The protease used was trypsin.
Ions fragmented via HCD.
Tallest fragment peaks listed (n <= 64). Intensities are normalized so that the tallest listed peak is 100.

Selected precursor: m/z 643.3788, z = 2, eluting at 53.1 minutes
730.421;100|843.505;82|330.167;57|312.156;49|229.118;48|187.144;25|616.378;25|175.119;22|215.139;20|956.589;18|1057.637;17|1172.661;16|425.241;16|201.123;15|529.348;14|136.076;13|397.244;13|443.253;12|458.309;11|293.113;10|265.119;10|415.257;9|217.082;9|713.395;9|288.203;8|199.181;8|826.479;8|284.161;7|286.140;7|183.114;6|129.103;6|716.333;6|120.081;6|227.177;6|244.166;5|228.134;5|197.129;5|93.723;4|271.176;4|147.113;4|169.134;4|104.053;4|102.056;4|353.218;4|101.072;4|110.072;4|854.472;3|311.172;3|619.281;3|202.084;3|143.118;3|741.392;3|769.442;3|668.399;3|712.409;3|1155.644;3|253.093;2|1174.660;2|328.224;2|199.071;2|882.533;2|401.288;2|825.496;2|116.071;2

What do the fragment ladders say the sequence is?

Taking the precursor at m/z 643.3788 with its charge of 2+, we get a neutral mass of 1284.743 Da.

Take water plus a proton (19.018) as the start and read the y series from the C-terminus:
y1 175.119: +156.101 = R
y2 288.203: +113.084 = L/I
y3 401.288: +113.085 = L/I
y4 458.309: +57.021 = G
y5 529.348: +71.039 = A
y6 616.378: +87.030 = S
y7 730.421: +114.043 = N
y8 843.505: +113.084 = L/I
y9 956.589: +113.084 = L/I
y10 1057.637: +101.048 = T
y11 1172.661: +115.024 = D
Remaining mass between the last y ion and MH+: 113.09 = L/I

b ladder, starting at 1.007 for a proton, read from the N-terminus:
b2 229.118: +228.111 = a gap, perhaps D + L/I, or E + V, or M + P
b3 330.167: +101.049 = T
b4 443.253: +113.086 = L/I

The peptide in the match is IDTLINSAGILR, at 1284.740 Da by calculation. Telling L from I takes more than these masses.

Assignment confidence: very strong, 99%
Marked peaks: 730.421: y7, 843.505: y8, 330.167: b3, 312.156: b3-H2O, 229.118: b2, 187.144: internal TL-CO, 616.378: y6, 175.119: y1, 215.139: internal TL, 956.589: y9, 1057.637: y10, 1172.661: y11, 425.241: b4-H2O, 201.123: a2, 529.348: y5, 443.253: b4, 458.309: y4, 415.257: a4, 217.082: internal DT, 713.395: y7-NH3, 288.203: y2, 199.181: internal LI-CO, 826.479: y8-NH3, 227.177: internal LI, 228.134: internal IN, 197.129: internal TL-H2O, 271.176: y2-NH3, 202.084: internal NS, 712.409: y7-H2O, 1155.644: y11-NH3, 328.224: internal TLI, 199.071: internal DT-H2O, 401.288: y3, 825.496: y8-H2O